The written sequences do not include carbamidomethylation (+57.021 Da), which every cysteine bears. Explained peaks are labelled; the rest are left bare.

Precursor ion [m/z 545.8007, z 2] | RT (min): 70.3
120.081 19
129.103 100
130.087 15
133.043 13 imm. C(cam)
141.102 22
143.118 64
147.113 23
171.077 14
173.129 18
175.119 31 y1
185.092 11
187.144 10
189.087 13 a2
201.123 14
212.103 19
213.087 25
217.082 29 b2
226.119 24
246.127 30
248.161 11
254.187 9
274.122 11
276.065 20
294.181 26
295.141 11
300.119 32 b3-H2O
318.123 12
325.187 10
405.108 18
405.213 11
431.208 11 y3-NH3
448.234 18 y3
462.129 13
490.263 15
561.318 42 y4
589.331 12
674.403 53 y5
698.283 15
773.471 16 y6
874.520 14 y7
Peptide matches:
1. TDTVIILCR, 99%
Elemental formula: C46H83N13O15S
Monoisotopic mass: 1089.5852 Da
Intensity explained: 31%
Species: Mus musculus
Observed mass: 1089.587 Da

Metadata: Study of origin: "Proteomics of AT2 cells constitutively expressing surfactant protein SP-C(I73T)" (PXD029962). Organism of origin: Mus musculus. AT2 cells isolated, proteins extracted by MPLEx, reduced, alkylated, trypsin digested, C18 desalted; nanoLC (70 cm C18) on Q Exactive HF-X, data-dependent HCD, label-free. The sample: strain: C57BL/6J; material: isolated lung alveolar type 2 cells; genotype: wild type (WT/CreERT). The peptides result from digestion with trypsin. Ion dissociation was performed by HCD.